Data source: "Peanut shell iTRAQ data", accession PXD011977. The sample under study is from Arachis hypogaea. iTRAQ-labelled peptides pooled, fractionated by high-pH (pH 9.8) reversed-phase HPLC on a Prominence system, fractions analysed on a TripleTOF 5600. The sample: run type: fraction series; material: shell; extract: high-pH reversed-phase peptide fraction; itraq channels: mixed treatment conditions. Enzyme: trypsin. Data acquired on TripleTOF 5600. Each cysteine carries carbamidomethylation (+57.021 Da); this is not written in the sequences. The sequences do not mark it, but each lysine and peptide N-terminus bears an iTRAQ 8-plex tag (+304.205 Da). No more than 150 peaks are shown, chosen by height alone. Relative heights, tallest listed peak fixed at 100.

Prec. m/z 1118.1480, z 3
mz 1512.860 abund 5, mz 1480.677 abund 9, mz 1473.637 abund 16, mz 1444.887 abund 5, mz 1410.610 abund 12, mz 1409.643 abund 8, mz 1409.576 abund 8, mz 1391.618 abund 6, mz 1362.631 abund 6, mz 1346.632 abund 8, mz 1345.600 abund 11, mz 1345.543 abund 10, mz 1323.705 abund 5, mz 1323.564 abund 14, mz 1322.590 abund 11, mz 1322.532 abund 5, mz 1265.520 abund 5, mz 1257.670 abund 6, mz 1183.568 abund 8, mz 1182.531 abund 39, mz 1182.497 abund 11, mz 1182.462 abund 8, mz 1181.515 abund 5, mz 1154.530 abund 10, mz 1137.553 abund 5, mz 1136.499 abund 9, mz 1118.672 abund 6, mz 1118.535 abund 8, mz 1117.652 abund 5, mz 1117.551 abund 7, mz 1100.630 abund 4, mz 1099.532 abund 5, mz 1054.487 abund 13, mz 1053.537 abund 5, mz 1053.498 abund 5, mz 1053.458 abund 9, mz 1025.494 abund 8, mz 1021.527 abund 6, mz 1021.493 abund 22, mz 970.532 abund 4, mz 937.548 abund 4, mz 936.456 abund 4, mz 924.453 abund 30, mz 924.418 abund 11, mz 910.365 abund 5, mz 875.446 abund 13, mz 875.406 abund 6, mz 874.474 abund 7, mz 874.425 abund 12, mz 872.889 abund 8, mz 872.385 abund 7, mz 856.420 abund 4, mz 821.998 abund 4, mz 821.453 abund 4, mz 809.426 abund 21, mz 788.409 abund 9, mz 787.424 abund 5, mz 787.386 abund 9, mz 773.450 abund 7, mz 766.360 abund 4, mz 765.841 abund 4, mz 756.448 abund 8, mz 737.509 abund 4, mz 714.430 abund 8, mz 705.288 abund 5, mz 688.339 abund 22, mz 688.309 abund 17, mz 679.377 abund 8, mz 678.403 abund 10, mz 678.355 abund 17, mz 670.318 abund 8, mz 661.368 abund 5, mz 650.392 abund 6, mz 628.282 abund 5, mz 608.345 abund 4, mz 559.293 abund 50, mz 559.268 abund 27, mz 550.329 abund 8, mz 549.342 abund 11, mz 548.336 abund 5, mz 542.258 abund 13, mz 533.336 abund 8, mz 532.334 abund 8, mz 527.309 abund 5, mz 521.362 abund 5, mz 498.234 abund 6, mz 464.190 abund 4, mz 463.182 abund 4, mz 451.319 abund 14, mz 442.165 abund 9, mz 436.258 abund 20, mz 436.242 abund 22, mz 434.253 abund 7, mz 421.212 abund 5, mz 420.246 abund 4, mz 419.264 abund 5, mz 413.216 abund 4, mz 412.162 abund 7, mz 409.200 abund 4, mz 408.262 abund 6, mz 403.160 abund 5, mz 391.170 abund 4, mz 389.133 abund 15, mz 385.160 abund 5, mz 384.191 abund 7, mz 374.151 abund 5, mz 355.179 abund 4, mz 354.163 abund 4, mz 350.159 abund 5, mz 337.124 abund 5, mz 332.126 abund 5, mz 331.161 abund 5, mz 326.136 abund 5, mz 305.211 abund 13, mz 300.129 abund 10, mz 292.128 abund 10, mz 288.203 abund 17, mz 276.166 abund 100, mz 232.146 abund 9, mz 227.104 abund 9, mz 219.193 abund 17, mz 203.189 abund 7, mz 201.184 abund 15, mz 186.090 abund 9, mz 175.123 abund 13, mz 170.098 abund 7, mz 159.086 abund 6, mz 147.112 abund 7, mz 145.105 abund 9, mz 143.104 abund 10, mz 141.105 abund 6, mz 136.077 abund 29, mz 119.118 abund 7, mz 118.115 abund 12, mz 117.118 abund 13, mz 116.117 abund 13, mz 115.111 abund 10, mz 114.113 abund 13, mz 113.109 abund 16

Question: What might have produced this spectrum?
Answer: MLEMDEEYQGNVEASGEDFSVEPADTR, 99%

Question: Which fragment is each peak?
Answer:
- 113.11: reporter
- 114.11: reporter
- 115.11: reporter
- 116.12: reporter
- 117.12: reporter
- 118.12: reporter
- 119.12: reporter
- 136.08: immonium Y
- 175.12: y1
- 227.10: int(EP)
- 276.17: y2
- 292.13: int(YQ)
- 300.13: int(QGN)
- 305.21: intact tag
- 389.13: int(SGED)
- 408.26: a1
- 436.26: b1
- 542.26: y5-NH3
- 549.34: b2
- 559.29: y5
- 650.39: a3
- 670.32: y6-H2O
- 688.34: y6
- 787.39: y7
- 809.43: b4
- 856.42: y8-H2O
- 874.43: y8
- 924.45: b5
- 1021.49: y9
- 1025.49: a6
- 1053.50: b6
- 1136.50: y10
- 1182.53: b7
- 1322.59: y12
- 1345.60: b8
- 1391.62: y13-H2O
- 1409.64: y13
- 1473.64: b9
- 1480.68: y14